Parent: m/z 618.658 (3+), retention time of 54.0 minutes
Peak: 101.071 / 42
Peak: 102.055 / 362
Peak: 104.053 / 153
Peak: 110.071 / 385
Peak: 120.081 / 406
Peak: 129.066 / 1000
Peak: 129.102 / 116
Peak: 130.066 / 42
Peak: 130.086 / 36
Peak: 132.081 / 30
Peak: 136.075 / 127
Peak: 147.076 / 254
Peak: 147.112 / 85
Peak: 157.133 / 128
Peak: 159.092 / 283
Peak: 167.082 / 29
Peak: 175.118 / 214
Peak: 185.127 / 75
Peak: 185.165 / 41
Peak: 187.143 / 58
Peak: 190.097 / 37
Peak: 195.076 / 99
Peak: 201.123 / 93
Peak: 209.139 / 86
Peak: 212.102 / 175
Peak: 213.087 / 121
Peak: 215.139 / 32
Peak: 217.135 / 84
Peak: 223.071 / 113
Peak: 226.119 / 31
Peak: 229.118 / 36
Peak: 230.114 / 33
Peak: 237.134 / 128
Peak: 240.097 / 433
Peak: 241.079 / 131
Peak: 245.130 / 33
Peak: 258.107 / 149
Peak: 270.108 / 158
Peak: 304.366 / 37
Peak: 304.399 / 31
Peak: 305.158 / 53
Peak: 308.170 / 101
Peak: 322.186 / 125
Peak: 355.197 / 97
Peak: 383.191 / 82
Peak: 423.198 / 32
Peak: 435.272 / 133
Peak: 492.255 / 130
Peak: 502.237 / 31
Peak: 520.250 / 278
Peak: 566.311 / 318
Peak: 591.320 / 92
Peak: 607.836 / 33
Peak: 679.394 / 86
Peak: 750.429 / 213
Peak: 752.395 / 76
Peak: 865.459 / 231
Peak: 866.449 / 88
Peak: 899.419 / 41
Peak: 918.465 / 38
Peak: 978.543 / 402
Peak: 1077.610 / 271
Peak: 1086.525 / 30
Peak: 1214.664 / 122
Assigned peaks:
175.12,y1 +R
322.19,y2 +F
435.27,y3 +I
566.31,y4 +M
679.39,y5 +I
750.43,y6 +A
865.46,y7 +D
978.54,y8 +I
1077.61,y9 +V
1214.66,y10 +H
607.84,y10++
258.11,b2 +EQ
305.16,y2-NH3
240.10,b2-H2O
241.08,b2-NH3
1086.53,b10-H2O
102.06,a1
230.11,a2
157.13,internal AI-CO
185.13,internal AI
201.12,internal ID-CO
209.14,internal HV-CO
213.09,internal PD
217.14,internal IM-CO
226.12,internal QP
229.12,internal ID
237.13,internal HV
245.13,internal IM
270.11,internal PDG
308.17,internal GLH
383.19,internal PDGL
423.20,internal DGLH
520.25,internal PDGLH
101.07,immonium Q
104.05,immonium M
110.07,immonium H
120.08,immonium F
Likeliest peptide: EQPDGLHVIDAIMIFR
Chance of being right: 99%
Modified residues: none
Molecular formula: C83H132N22O24S
Calculated monoisotopic mass: 1852.9506 Da
Intensity explained: 64%
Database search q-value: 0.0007
From protein: Eukaryotic translation initiation factor 4E (PCOR1329_LOCUS41803, A0ABN9TS45)
Observed mass: 1852.952 Da

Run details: Species: Prorocentrum donghaiense. Metaproteomic comparison of field-collected cells of the bloom-forming marine dinoflagellate Prorocentrum donghaiense at non-bloom, mid-bloom and late-bloom stages, asking how high biomass growth is sustained under low CO2 and inorganic nutrients. The deposited runs appear to be high-pH fractions of peptide samples. Sample details: material: cells (field phytoplankton); setting: coastal sea, dinoflagellate bloom area; extract: tryptic peptides, high-pH reversed-phase fraction. Protease used: trypsin. Peptides were fragmented with HCD and the spectra were recorded on Q Exactive HF.